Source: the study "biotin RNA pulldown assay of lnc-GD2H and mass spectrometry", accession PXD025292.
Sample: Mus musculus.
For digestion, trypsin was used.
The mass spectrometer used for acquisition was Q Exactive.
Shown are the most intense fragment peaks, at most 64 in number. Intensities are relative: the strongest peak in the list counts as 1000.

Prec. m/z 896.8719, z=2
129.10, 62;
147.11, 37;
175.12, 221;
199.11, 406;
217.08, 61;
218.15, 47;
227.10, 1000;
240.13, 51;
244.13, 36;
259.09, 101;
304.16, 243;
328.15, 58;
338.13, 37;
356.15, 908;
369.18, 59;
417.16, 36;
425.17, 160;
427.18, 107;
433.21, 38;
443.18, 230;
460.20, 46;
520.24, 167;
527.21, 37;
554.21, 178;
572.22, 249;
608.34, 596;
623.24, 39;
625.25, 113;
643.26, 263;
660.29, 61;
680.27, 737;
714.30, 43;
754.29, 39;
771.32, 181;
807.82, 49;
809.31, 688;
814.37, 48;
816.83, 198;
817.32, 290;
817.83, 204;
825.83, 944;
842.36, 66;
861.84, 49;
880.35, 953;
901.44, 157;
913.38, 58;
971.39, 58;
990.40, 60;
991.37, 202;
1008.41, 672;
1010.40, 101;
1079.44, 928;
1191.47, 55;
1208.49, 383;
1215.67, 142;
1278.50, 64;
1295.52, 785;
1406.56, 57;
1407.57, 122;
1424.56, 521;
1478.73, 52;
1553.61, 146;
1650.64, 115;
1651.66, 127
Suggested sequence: AAPEESEAQAEGCSEER
Estimated probability: 0.99
Formula: C69H109N21O33S | Precursor error: +4.2 ppm | Intensity explained: 81% | Cleavages seen: 15 of 16 | Source protein: H/ACA ribonucleoprotein complex subunit 2 (Nhp2, Q9CRB2) | Protein positions: 6-22 | Protein's organism: Mus musculus
Identified fragments:
- y1, 175.12
- int PE-CO, 199.11
- int ES, 217.08
- int PE, 227.10
- b3, 240.13
- int EE, 259.09
- y2, 304.16
- int PEE-H2O, 338.13
- int PEE, 356.15
- b4, 369.18
- int ESEA, 417.16
- int APEE, 427.18
- y3, 433.21
- int PEES, 443.18
- y4, 520.24
- int PEESE, 572.22
- y5, 623.24
- int PEESEA, 643.26
- y6, 680.27
- y7, 809.31
- y15-H2O 2+, 816.83
- y15-NH3 2+, 817.32
- y15 2+, 825.83
- y8, 880.35
- y9-H2O, 990.40
- y9-NH3, 991.37
- y9, 1008.41
- y10, 1079.44
- y11-NH3, 1191.47
- y11, 1208.49
- y12-NH3, 1278.50
- y12, 1295.52
- y13-H2O, 1406.56
- y13, 1424.56
- y14, 1553.61
- y15, 1650.64
- y15 M+1, 1651.66